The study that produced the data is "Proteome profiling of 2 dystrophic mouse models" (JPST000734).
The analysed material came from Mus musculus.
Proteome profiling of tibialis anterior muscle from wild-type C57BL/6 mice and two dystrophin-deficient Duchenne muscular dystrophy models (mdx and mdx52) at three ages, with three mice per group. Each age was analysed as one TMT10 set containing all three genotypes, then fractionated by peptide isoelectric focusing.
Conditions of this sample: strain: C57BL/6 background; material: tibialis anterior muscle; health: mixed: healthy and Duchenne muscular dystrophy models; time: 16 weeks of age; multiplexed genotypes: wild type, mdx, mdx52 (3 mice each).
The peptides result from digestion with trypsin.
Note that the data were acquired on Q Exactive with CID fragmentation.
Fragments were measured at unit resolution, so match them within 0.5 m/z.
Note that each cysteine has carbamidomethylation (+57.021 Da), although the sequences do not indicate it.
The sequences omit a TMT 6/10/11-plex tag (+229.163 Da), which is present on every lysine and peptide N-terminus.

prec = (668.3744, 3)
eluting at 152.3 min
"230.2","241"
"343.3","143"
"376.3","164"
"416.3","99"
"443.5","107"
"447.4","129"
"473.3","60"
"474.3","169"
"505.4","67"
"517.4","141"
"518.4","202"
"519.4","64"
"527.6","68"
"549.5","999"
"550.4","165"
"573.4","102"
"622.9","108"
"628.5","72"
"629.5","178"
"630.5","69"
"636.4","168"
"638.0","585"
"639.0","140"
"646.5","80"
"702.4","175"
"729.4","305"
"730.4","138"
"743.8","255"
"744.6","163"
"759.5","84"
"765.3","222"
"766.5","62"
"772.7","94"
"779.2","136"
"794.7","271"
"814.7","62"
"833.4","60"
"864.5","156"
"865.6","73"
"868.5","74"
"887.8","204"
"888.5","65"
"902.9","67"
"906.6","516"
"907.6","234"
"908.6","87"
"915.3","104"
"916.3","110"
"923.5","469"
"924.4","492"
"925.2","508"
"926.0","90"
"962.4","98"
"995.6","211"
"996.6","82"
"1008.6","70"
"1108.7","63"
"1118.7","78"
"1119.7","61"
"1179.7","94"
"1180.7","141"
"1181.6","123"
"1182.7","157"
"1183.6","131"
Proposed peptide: WTPDRPDFIQAAK (secure, 99%)
Mods: only the fixed ones
Monoisotopic mass: 2002.1042 Da
Mass error: -1.4 ppm
Cleavages seen: 10 of 12
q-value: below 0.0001
Source protein: Nebulin (Neb, A0A571BF58)
Protein's organism: Mus musculus
Stretches of unproven order: P3-D4, P6-D7
Fragment assignments:
"230.2","241" <n/a>
"343.3","143" <n/a>
"376.3","164" <y1>
"416.3","99" <b1>
"443.5","107" <b5²⁺>
"447.4","129" <y2>
"473.3","60" <n/a>
"474.3","169" <n/a>
"505.4","67" <n/a>
"517.4","141" <b2>
"518.4","202" <y3>
"519.4","64" <y3 iso1>
"527.6","68" <n/a>
"549.5","999" <b7²⁺>
"550.4","165" <n/a>
"573.4","102" <n/a>
"622.9","108" <b8²⁺>
"628.5","72" <y4-H2O>
"629.5","178" <n/a>
"630.5","69" <n/a>
"636.4","168" <n/a>
"638.0","585" <y9²⁺>
"639.0","140" <n/a>
"646.5","80" <y4>
"702.4","175" <n/a>
"729.4","305" <b4>
"730.4","138" <b4 iso1>
"743.8","255" <b10²⁺ or y11²⁺>
"744.6","163" <n/a>
"759.5","84" <y5>
"765.3","222" <n/a>
"766.5","62" <n/a>
"772.7","94" <n/a>
"779.2","136" <b11²⁺>
"794.7","271" <y12²⁺>
"814.7","62" <b12²⁺>
"833.4","60" <n/a>
"864.5","156" <n/a>
"865.6","73" <n/a>
"868.5","74" <b5-NH3>
"887.8","204" <n/a>
"888.5","65" <n/a>
"902.9","67" <n/a>
"906.6","516" <y6>
"907.6","234" <y6 iso1>
"908.6","87" <n/a>
"915.3","104" <n/a>
"916.3","110" <n/a>
"923.5","469" <n/a>
"924.4","492" <n/a>
"925.2","508" <n/a>
"926.0","90" <n/a>
"962.4","98" <n/a>
"995.6","211" <n/a>
"996.6","82" <n/a>
"1008.6","70" <n/a>
"1108.7","63" <n/a>
"1118.7","78" <y8>
"1119.7","61" <y8 iso1>
"1179.7","94" <n/a>
"1180.7","141" <n/a>
"1181.6","123" <n/a>
"1182.7","157" <n/a>
"1183.6","131" <n/a>